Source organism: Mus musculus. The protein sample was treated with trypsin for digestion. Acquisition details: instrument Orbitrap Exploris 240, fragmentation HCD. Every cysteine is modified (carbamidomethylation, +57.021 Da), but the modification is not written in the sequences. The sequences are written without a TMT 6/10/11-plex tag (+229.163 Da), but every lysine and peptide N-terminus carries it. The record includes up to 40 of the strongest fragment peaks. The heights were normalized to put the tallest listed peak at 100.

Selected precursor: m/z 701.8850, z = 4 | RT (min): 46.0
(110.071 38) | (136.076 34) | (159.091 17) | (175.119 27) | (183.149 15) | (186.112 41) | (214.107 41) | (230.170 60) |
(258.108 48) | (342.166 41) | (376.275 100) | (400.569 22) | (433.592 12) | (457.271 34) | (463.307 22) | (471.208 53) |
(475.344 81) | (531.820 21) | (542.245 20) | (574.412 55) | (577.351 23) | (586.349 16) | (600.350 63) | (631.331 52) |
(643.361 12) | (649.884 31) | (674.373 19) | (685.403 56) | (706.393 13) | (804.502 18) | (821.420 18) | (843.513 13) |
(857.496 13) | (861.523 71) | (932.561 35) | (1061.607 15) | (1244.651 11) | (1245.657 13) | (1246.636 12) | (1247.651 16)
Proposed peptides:
#1 KFAQEHVAPLVSSMDENSK (confidence 99%)
Mods: only the fixed ones
Chemical formula: C115[13C]12H205N28[15N]3O37S
Calculated mass: 2803.5147 Da
Explained intensity: 39%
Bond coverage: 9 of 18
Protein: Short/branched chain specific acyl-CoA dehydrogenase, mitochondrial (Acadsb, Q9DBL1)
Taxon: Mus musculus
Observed mass: 2803.511 Da
Residues the ladder does not order: K1-E5, P9-M14
Ion assignments:
110.071,immonium H
230.170,tag ion
376.275,y(1)+
400.569,b(6)+++
433.592,b(7)+++
457.271,b(8)+++
463.307,y(2)+
531.820,b(5)++
577.351,y(3)+
600.350,b(6)++
649.884,b(7)++
685.403,b(8)++
706.393,y(4)+
821.420,y(5)+